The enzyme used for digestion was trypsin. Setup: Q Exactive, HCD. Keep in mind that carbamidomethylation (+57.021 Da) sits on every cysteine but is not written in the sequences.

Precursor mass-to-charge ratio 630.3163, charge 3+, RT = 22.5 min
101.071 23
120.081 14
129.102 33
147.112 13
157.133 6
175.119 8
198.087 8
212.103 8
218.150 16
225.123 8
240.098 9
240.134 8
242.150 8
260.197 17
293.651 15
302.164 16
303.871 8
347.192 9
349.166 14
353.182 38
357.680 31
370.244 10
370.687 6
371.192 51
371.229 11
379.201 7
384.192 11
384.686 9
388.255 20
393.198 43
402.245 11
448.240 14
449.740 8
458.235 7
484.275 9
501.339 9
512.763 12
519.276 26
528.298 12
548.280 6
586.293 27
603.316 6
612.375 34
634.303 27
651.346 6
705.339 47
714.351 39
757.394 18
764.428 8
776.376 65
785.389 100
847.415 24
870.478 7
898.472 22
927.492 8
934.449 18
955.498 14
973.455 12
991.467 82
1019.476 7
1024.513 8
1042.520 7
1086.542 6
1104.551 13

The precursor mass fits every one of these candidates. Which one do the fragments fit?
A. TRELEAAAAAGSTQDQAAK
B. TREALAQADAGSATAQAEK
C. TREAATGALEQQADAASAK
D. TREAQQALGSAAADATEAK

Answer: D
In terms of matched b and y ions, the counts are 2 for A, 4 for B, 3 for C and 23 for D.

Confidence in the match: secure, 99%
Assignments: 147.112 is y1; 218.150 is y2; 347.192 is y3; 448.240 is y4; 519.276 is y5; 634.303 is y6; 705.339 is y7; 776.376 is y8; 847.415 is y9; 934.449 is y10; 991.467 is y11; 1104.551 is y12; 458.235 is b4; 586.293 is b5; 293.651 is b5^2; 714.351 is b6; 357.680 is b6^2; 785.389 is b7; 393.198 is b7^2; 898.472 is b8; 449.740 is b8^2; 955.498 is b9; 1042.520 is b10; 129.102 is y1-H2O; 973.455 is y11-H2O; 1086.542 is y12-H2O; 349.166 is b6-NH3^2; 384.192 is b7-H2O^2; 384.686 is b7-NH3^2; 1024.513 is b10-H2O; 512.763 is b10-H2O^2; 548.280 is b11-H2O^2; 757.394 is a7; 870.478 is a8; 242.150 is ALG internal; 101.071 is immonium Q